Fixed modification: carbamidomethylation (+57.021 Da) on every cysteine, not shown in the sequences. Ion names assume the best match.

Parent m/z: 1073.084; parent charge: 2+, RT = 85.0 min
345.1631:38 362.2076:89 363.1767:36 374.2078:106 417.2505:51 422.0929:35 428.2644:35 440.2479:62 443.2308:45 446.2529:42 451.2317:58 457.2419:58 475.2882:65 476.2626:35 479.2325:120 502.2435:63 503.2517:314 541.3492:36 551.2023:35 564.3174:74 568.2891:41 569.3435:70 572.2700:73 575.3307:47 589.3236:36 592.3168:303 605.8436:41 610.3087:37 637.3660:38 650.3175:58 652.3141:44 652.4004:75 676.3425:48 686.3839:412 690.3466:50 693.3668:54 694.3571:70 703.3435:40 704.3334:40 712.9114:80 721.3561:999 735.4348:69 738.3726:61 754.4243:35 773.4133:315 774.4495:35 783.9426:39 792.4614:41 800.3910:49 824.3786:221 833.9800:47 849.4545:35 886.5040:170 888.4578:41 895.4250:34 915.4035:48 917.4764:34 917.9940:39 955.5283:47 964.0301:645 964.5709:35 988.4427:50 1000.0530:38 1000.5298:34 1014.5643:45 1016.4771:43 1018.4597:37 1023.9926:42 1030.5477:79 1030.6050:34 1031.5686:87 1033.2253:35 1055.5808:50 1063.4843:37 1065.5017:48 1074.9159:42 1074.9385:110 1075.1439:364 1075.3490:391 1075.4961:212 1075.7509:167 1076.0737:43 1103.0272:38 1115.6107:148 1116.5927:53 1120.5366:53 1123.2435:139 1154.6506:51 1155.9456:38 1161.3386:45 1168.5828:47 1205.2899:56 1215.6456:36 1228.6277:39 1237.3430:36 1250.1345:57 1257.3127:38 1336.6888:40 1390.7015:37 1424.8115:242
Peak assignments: y3 at 362.2076; int. PYL at 374.2078; a4 at 451.2317; y4 at 475.2882; b4 at 479.2325; int. PYLE at 503.2517; a5 at 564.3174; y5 at 589.3236; b5 at 592.3168; y11-H2O^2+ at 605.8436; int. PVITQL at 652.4004; y6 at 686.3839; a6 at 693.3668; b6-H2O at 703.3435; y13^2+ at 712.9114; b6 at 721.3561; y7 at 773.4133; b7-H2O at 800.3910; y15^2+ at 833.9800; y8 at 886.5040; b8 at 917.4764; y17-NH3^2+ at 955.5283; y17^2+ at 964.0301; y9 at 1014.5643; b9 at 1030.5477; y10 at 1115.6107; y13 at 1424.8115
Match: FAPYLEPVITQLSPNLSQK
Confidence: firm
Elemental formula: C100H157N23O29; Theoretical neutral mass: 2144.1518 Da; Share of listed intensity explained: 51%; Bond coverage: 13 of 18; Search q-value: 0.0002; Observed mass: 2144.153 Da; Order taken from the database: F1-A2, P3-Y4, P7-V8, S17-K19

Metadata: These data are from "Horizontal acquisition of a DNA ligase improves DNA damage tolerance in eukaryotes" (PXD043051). The biological source of the sample is Adineta vaga. Sample details: material: whole animal soluble protein extract. Proteins were digested with trypsin. MS instrument: timsTOF Pro.